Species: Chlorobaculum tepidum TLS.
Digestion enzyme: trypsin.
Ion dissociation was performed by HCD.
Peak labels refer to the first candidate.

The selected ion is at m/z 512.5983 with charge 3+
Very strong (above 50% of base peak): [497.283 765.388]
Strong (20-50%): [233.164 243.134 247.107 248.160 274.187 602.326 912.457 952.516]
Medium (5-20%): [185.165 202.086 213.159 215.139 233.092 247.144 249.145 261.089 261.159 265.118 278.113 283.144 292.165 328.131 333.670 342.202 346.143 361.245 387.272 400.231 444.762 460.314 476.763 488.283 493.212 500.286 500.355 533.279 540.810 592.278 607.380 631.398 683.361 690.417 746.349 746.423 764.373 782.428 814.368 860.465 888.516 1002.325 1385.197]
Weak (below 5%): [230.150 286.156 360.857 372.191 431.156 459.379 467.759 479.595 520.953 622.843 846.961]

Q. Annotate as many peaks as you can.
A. 248.16 = y2 +TK, 361.25 = y3 +L, 460.31 = y4 +V, 607.38 = y5 +F, 952.52 = y8 +PTM[Oxidation], 476.76 = y8(2+), 540.81 = y9(2+) +K, 230.15 = y2-H2O, 690.42 = y6-CH4SO, 888.52 = y8-CH4SO, 444.76 = y8-CH4SO(2+), 467.76 = y8-H2O(2+), 265.12 = a2

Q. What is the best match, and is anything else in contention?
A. {"EYYKPTM[Oxidation]FVLTK": 0.99}
Apparently also in the isolation window: YNDMLLVR/2 at m/z 512.27, with 274.19 = y2, 278.11 = b2, 387.27 = y3, 500.36 = y4, 631.40 = y5, 746.42 = y6, 860.47 = y7